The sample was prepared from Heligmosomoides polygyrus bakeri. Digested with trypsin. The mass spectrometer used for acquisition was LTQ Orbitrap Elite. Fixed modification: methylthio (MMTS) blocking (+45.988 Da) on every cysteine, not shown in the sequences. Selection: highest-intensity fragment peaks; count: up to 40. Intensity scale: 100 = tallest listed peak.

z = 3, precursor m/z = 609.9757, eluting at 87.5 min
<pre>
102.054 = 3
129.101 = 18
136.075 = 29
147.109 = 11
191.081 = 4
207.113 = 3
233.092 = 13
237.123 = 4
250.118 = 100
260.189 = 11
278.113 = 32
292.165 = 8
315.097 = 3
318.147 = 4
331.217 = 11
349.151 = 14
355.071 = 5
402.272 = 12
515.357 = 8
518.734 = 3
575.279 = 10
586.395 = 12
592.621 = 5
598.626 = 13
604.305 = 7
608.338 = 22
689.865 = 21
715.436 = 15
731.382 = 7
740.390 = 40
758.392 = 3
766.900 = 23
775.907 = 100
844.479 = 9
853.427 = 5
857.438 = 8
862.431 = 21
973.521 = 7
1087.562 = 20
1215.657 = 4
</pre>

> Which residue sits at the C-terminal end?
K = lysine.

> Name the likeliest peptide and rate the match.
NYATYKNEEEALAALK
Confidence: firm, 99%
Not ruled out: none

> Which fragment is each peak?
102.054 (E immonium) | 129.101 (y1-H2O) | 136.075 (Y immonium) | 250.118 (a2) | 278.113 (b2) | 292.165 (internal YK) | 349.151 (b3) | 402.272 (y4) | 515.357 (y5) | 586.395 (y6) | 604.305 (parent-NH3+++) | 608.338 (y11++) | 689.865 (y12++) | 715.436 (y7) | 731.382 (y13-H2O++) | 740.390 (y13++) | 766.900 (y14-H2O++) | 775.907 (y14++) | 844.479 (y8) | 857.438 (y15++) | 973.521 (y9) | 1087.562 (y10) | 1215.657 (y11)